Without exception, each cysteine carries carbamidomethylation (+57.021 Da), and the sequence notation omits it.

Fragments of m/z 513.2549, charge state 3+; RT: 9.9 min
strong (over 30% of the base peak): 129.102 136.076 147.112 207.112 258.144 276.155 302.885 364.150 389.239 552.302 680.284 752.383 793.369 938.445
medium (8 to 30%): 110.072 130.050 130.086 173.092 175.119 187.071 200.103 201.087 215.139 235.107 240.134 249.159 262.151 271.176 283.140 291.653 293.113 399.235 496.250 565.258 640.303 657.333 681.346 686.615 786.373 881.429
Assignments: y1 (147.112), y2 (276.155), y3 (389.239), y4 (552.302), y5 (681.346), y6 (752.383), y7 (881.429), y8 (938.445), b3 (271.176), b4 (399.235), b7 (657.333), b8 (786.373), y1-H2O (129.102), y1-NH3 (130.086), y2-H2O (258.144), b5-NH3 (496.250), b6-H2O++ (291.653), b7-NH3 (640.303), internal EA-CO (173.092), internal GE (187.071), internal AQ (200.103), internal EA (201.087), internal EY (293.113), internal AEY (364.150), immonium Y (136.076)
Rank 1: KAAQNSGEAEYIEK (99%)
Modifications: none; Formula: C65H104N18O25; Precursor mass error: +0.6 ppm; Organism: Mus musculus; Measured neutral mass: 1536.743 Da

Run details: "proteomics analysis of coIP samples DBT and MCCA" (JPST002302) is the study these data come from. Sample species: Mus musculus. Sample conditions: treatment: IgG control pull-down. The enzyme used for digestion was trypsin. Instrument: Q Exactive, HCD.